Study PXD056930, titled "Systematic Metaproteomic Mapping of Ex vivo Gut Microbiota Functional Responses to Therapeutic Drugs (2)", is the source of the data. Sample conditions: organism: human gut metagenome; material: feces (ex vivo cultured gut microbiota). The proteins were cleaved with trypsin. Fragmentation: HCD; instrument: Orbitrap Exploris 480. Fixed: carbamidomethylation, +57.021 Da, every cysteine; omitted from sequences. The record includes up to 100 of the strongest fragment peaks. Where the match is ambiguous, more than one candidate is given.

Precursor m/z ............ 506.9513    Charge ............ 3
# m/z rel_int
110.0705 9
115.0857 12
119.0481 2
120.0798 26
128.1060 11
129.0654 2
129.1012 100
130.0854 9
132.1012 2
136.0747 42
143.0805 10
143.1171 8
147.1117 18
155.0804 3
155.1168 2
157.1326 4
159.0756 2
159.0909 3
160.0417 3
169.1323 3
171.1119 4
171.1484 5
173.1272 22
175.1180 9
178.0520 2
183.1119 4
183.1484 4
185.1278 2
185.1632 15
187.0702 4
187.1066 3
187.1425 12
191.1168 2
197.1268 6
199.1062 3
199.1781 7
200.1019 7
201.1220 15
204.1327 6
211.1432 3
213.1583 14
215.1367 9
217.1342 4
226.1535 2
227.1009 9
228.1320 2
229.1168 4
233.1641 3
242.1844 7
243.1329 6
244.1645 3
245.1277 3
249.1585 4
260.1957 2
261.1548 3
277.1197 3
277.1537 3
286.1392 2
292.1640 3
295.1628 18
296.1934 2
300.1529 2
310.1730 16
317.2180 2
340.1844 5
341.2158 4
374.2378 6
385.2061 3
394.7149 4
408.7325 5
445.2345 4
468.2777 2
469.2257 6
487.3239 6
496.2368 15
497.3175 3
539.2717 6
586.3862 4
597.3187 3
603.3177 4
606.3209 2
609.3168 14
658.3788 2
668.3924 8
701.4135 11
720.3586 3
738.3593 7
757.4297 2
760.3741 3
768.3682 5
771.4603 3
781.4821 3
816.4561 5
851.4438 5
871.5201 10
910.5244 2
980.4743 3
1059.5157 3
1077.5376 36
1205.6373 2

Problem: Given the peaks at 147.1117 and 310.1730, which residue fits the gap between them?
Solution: Difference 163.0613, in line with tyrosine (Y) (residue mass 163.0633).

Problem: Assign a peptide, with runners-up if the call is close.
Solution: VTLKPEIELGEYK (99%)

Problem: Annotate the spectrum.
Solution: y1 147.11, y2 310.17, y4 496.24, y5 609.32, y6 738.36, y7 851.44, y8 980.47, y9 1077.54, y9 2+ 539.27, y10 1205.64, y10 2+ 603.32, b2 201.12, b6 668.39, b7 781.48, b8 910.52, y1-H2O 129.10, y1-NH3 130.09, y2-H2O 292.16, y6-H2O 720.36, y9-H2O 1059.52, b2-H2O 183.11, b3-H2O 296.19, a2 173.13, internal ELG 300.15, internal PEI 340.18, internal LKPE 468.28, internal PEIE 469.23, immonium Y 136.07

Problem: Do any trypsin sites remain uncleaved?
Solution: Zero missed sites.

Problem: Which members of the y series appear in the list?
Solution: y1, y2, y4, y5, y6, y7, y8, y9 and y10.

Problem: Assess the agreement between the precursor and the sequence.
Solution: Theory gives m/z 506.9520; the error is then -1.3 ppm.

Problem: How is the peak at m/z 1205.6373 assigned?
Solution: The peak at m/z 1205.6373 is y10: the last 10 residues (KPEIELGEYK), charge 1+.